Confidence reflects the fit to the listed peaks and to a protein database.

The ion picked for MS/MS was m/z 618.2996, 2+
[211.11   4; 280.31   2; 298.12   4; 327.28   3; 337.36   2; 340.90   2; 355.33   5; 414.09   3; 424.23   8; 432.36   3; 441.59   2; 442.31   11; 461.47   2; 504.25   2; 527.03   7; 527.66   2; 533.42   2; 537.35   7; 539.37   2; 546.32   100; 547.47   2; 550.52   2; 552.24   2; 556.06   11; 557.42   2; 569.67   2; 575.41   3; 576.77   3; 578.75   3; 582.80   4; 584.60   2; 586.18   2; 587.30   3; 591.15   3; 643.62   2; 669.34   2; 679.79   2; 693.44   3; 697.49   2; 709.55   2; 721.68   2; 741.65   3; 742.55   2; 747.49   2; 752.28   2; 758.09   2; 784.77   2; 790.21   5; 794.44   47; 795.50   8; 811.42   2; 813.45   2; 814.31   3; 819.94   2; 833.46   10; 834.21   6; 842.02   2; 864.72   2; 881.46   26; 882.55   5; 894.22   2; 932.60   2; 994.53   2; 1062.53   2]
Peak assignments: {"697.49": "y(5)", "794.44": "y(6) +P", "881.46": "y(7) +S", "546.32": "y(9) 2+ +PL", "355.33": "b(4)", "442.31": "b(5) +S", "932.60": "b(9)", "337.36": "b(4)-H2O", "424.23": "b(5)-H2O", "327.28": "a(4)", "795.50": "y(6) iso1", "882.55": "y(7) iso1"}
Hits:
1. GSPLSPTEYER: 0.99
Modifications: none
Monoisotopic mass: 1234.5830 Da
Mass error: +1.3 ppm
Backbone bonds with an ion: 5 of 10
Specificity: one end was not made by the enzyme
Order not shown by the fragments: G1-S2, P3-L4, T7-Y9, E10-R11

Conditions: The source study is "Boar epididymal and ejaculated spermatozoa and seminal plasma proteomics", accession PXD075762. The biological material was derived from Sus scrofa domesticus. enzyme=trypsin. Recorded with CID fragmentation (instrument: LTQ Orbitrap Velos). Expect fragment mass errors of up to 0.5 m/z.